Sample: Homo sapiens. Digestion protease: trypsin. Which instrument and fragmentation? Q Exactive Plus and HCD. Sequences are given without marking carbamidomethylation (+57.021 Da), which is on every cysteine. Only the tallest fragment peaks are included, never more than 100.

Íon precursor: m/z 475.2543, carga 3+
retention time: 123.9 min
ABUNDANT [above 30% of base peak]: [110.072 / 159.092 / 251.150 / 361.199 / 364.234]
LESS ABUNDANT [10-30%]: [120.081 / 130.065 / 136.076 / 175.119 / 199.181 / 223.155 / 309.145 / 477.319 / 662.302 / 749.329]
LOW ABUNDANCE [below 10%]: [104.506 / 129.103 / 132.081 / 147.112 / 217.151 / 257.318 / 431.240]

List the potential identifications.
ILHLPTSWDWR, 98%

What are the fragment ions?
[(175.12, "y1"), (361.20, "y2"), (662.30, "y4"), (749.33, "y5"), (364.23, "b3"), (477.32, "b4"), (199.18, "a2"), (223.16, "int. LH-28"), (251.15, "int. LH"), (110.07, "immonium H"), (159.09, "immonium W")]

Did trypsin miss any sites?
There are none.

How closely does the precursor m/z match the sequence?
Calculated m/z: 475.2542; error: +0.2 ppm.

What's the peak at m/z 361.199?
The ion at m/z 361.199 is y2, corresponding to the last 2 residues (WR), charge 1+.